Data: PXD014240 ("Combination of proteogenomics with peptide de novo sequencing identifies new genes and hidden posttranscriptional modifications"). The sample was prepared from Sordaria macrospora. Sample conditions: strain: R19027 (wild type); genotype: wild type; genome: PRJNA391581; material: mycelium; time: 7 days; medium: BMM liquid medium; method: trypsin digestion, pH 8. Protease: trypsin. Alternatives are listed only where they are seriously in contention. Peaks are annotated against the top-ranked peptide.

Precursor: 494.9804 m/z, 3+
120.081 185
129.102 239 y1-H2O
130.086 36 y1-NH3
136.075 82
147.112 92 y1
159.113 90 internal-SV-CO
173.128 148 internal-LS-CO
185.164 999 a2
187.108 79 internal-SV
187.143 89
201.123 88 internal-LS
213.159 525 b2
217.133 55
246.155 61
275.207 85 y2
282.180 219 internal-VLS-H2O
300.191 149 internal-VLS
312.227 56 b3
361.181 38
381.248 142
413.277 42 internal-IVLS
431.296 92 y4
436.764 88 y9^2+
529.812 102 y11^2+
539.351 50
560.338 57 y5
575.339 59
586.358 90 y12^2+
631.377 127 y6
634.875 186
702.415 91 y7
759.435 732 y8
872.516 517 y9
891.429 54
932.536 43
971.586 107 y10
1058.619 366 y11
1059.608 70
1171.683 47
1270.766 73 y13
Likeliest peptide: VIVLSVLGAAEGVKK - 0.99
PTMs: none
Calculated monoisotopic mass: 1481.9181 Da
Mass error: +0.8 ppm
Explained intensity: 82%
Cleavages seen: 12 of 14
Residues the ladder does not order: V1-I2, G12-V13